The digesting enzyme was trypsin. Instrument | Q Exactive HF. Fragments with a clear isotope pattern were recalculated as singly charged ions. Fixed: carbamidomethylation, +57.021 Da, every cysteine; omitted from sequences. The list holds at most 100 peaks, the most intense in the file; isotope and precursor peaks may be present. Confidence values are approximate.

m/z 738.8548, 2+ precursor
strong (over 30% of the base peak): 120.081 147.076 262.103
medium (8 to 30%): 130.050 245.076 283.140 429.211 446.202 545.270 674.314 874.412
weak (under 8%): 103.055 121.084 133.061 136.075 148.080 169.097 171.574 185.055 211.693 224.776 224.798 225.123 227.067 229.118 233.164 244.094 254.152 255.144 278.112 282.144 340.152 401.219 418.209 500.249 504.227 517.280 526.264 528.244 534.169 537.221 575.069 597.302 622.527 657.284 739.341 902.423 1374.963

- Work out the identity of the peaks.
  120.081 Imm-F, 121.084 Imm-F iso1, 130.050 y1-NH3, 136.075 Imm-Y, 147.076 y1, 148.080 y1 iso1, 169.097 internal-PA, 229.118 internal-VE, 244.094 y2-H2O, 245.076 y2-NH3, 254.152 a3, 262.103 y2, 278.112 internal-NY, 282.144 b3, 283.140 internal-PAN, 401.219 a4, 429.211 b4, 446.202 internal-PANY, 504.227 y4, 526.264 b5, 545.270 internal-PANYV, 597.302 b6, 674.314 internal-PANYVE, 874.412 b8

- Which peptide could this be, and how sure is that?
  [Gln->pyro-Glu]-QGLFPANYVELDQ (prob. 0.98)

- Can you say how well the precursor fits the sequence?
  Taking 738.8539 as the calculated m/z, the error equals +1.2 ppm.

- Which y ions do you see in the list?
  y1, y2 and y4.

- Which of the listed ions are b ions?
  b3, b4, b5, b6 and b8.